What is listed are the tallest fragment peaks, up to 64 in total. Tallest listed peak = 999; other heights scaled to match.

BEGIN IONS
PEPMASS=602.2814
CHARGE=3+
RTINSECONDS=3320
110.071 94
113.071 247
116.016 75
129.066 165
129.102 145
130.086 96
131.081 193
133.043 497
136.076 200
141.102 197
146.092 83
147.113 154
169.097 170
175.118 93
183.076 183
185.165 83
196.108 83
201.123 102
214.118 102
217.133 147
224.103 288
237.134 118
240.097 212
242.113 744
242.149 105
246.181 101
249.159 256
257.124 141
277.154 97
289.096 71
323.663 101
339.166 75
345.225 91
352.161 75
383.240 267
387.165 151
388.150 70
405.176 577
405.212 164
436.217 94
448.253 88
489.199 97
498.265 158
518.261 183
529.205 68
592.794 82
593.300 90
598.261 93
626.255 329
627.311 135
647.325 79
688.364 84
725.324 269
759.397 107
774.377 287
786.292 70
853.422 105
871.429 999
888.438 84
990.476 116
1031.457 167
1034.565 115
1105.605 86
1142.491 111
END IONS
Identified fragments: y7 at 871.429, b2 at 242.113, b3 at 405.176, imm C(cam) at 133.043, internal-PFEDH at 626.255, b2-18 at 224.103, b6 at 774.377, internal-PFEDHV at 725.324, y3 at 383.240, internal-YL-28 at 249.159, imm Y at 136.076, b4 at 518.261, b8 at 1031.457, internal-QYL at 405.212, y4 at 498.265, y1 at 147.113, b3-18 at 387.165, y1-18 at 129.102, internal-QQ at 257.124, y5 at 627.311, internal-HV at 237.134, y9-17 at 1142.491, internal-LQ at 242.149, y7-18 at 853.422, a2 at 214.118, y2 at 246.181, internal-PFED at 489.199, internal-YL at 277.154, y1-17 at 130.086, imm H at 110.071, y7^2+ at 436.217, internal-DHV at 352.161, internal-QC[Carbamidomethyl] at 289.096, b3-17 at 388.150, internal-FEDH at 529.205
ID: [Acetyl]-AQYLQQC[Carbamidomethyl]PFEDHVK, probability 99%
Elemental formula: C80H117N21O25S
Monoisotopic mass: 1803.8250 Da
Error: -1.5 ppm
Cleavages seen: 11 of 13
Organism: Homo sapiens
Neutral mass: 1803.822 Da

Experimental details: The sample material stems from Homo sapiens. Conditions of this sample: clinical group: histologically normal; time: adult; material: rectum; extract: SDS-PAGE gel protein fractionation; method: gel fractionation, LTQ Orbitrap Elite; fraction: 14. Which fragmentation method? HCD.